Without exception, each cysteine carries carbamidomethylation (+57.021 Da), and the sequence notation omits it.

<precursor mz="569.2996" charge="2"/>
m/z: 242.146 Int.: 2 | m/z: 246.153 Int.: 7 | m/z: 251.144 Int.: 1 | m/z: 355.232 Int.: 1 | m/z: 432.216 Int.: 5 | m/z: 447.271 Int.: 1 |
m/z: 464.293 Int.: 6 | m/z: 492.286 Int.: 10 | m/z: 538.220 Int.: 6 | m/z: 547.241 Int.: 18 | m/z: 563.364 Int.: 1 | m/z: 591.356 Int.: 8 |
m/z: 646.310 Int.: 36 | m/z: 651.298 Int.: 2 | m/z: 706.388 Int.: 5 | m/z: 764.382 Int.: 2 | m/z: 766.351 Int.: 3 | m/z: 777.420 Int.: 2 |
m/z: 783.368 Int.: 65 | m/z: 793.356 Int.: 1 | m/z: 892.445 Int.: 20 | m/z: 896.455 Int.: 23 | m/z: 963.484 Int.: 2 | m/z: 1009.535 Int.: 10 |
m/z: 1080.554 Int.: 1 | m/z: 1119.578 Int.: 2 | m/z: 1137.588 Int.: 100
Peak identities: 246.153 -> y2 +AR, 432.216 -> y4 +AD, 547.241 -> y5 +D, 646.310 -> y6 +V, 783.368 -> y7 +H, 896.455 -> y8 +L, 1009.535 -> y9 +L, 1080.554 -> y10 +A, 242.146 -> b3 +GAL, 355.232 -> b4 +L, 492.286 -> b5 +H, 591.356 -> b6 +V, 706.388 -> b7 +D, 777.420 -> b8 +A, 892.445 -> b9 +D, 963.484 -> b10 +A, 766.351 -> y7-NH3, 464.293 -> a5, 563.364 -> a6, 1137.588 -> precursor
Rank 1: GALLHVDADAR
Reliability: 99%
Other candidates: -
Formula: C48H80N16O16
Monoisotopic mass: 1136.5938 Da
Intensity explained: 95%
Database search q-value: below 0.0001
Protein match: SsDNA binding protein (PDIGIT_LOCUS6390, A0A9W4XUH8)
Precursor neutral mass: 1136.585 Da
Residues the ladder does not order: none

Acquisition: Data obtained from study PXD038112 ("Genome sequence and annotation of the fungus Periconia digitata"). The sample under study is from Periconia digitata. Proteolysis: trypsin. The experiment used timsTOF Pro as its mass spectrometer.